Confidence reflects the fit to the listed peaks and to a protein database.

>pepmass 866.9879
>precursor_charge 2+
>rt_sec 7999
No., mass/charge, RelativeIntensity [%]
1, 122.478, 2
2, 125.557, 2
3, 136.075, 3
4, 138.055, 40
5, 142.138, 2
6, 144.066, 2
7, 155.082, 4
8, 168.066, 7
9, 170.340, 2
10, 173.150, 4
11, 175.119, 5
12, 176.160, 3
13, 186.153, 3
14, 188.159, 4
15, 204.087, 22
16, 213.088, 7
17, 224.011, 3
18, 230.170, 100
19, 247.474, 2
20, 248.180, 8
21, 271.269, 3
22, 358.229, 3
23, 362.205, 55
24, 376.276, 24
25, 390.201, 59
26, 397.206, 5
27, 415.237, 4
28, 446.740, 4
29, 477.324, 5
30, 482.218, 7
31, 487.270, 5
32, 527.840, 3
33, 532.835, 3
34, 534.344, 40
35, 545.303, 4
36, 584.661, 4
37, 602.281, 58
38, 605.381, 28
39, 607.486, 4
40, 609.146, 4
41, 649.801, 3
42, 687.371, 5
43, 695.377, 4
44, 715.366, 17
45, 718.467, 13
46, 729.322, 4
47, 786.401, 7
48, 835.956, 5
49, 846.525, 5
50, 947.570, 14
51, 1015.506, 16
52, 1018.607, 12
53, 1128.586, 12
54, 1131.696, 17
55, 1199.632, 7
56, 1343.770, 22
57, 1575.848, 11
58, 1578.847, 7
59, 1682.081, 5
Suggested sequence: [TMT6plex]-C[Carbamidomethyl]PDIATQLAGTK[TMT6plex] (near certain, 99%)
Mods: a TMT 6/10/11-plex tag on the N-terminus, carbamidomethylation on C1 and a TMT 6/10/11-plex tag on K12; Calculated mass: 1731.9595 Da; Share of listed intensity explained: 72%; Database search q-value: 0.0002; From protein: Glutathione synthetase (GSS, P48637); Residues: 294-305
Labelled peaks:
213.088  int. PD
230.170  tag ion
362.205  a1
376.276  y1
390.201  b1
397.206  int. PDIA
477.324  y2
534.344  y3
602.281  b3
605.381  y4
687.371  a4
715.366  b4
718.467  y5
786.401  b5
846.525  y6
947.570  y7
1015.506  b7
1018.607  y8
1128.586  b8
1131.696  y9
1199.632  b9
1343.770  y11

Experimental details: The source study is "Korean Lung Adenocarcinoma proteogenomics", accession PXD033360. Taxon: Homo sapiens. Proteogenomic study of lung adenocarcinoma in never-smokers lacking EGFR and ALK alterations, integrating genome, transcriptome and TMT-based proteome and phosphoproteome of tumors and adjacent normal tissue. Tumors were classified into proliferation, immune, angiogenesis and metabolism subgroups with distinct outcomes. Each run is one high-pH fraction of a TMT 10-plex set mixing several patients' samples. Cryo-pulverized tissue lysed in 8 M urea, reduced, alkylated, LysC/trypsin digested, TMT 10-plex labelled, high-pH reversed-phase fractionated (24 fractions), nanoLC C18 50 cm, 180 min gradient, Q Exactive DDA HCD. Recorded for this sample: material: lung tissue; clinical group: never-smoker lung adenocarcinoma without EGFR or ALK alteration; extract: tryptic peptides, high-pH reversed-phase fraction, global proteome; fraction: 3. Proteins were digested with trypsin. The instrument was Q Exactive, and the fragmentation method was HCD.